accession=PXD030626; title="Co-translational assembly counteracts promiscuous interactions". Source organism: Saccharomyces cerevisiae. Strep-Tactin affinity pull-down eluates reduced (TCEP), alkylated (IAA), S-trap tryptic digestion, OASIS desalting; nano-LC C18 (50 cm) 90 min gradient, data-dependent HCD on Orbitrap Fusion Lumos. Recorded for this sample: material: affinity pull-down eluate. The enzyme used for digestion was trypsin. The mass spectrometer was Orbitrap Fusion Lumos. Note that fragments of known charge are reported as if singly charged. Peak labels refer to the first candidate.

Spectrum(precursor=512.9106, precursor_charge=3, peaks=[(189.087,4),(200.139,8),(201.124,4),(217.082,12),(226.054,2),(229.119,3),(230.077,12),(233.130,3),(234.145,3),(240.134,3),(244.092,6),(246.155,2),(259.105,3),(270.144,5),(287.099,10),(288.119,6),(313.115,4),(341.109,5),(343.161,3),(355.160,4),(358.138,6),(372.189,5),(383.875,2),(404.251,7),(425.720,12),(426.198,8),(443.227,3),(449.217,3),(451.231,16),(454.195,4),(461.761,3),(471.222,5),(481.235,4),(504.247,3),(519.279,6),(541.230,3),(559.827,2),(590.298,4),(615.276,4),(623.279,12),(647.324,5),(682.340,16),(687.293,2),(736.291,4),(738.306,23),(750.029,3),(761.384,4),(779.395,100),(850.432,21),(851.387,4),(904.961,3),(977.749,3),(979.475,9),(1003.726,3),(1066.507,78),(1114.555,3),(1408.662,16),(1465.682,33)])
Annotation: 404.25: y3 +KEK; 519.28: y4 +D; 682.34: y5 +Y; 779.40: y6 +P; 850.43: y7 +A; 425.72: y7^2; 979.48: y8 +E; 1066.51: y9 +S; 590.30: y10^2 +I; 647.32: y11^2 +N; 1408.66: y12 +D; 1465.68: y13 +G; 244.09: b3 +AGD; 358.14: b4 +N; 471.22: b5 +I; 687.29: b7 +SE; 761.38: y6-18; 481.24: y8-18^2; 341.11: b4-17; 454.20: b5-17; 541.23: b6-17; 443.23: a5; 189.09: int SE-28; 201.12: int IS; 217.08: int SE; 230.08: int DN; 287.10: int GDN; 288.12: int SEA; 343.16: int DNI; 504.25: int PYDK
Peptide matches:
  AGDNISEAPYDKEK (confidence 99%)
Mods: none
Bonds covered: 11 of 13
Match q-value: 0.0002
Protein match: Target of rapamycin complex 1 subunit TCO89 (TCO89, Q08921)
Position in protein: 300-313